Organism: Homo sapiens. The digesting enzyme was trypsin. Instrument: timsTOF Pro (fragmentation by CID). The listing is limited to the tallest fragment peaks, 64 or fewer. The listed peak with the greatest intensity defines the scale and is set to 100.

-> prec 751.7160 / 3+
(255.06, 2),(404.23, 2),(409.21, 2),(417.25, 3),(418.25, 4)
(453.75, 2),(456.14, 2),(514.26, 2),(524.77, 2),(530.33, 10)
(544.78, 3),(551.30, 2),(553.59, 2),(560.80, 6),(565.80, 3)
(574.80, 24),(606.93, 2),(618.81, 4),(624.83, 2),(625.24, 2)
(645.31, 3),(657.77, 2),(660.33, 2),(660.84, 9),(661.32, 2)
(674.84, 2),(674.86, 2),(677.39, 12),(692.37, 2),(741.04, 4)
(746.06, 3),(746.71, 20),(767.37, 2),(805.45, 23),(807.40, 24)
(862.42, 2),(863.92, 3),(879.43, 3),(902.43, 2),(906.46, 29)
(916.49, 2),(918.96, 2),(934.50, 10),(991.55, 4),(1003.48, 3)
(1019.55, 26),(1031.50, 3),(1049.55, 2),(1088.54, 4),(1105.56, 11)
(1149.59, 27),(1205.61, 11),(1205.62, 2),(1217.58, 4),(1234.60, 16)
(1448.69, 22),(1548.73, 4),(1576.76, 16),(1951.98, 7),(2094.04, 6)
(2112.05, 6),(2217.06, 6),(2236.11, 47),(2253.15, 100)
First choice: [Formyl]-LESIGQRIAC[Carbamidomethyl]YQEFAAQLK
Match probability: 0.35
Not ruled out: something else [0.65]
Fragment annotation:
2253.15  precursor
1576.76  b13
677.39  y6
530.33  y5
934.50  y8
2112.05  y18
2094.04  y18-H2O
660.33  b11^2+
862.42  b14^2+
916.49  y8-H2O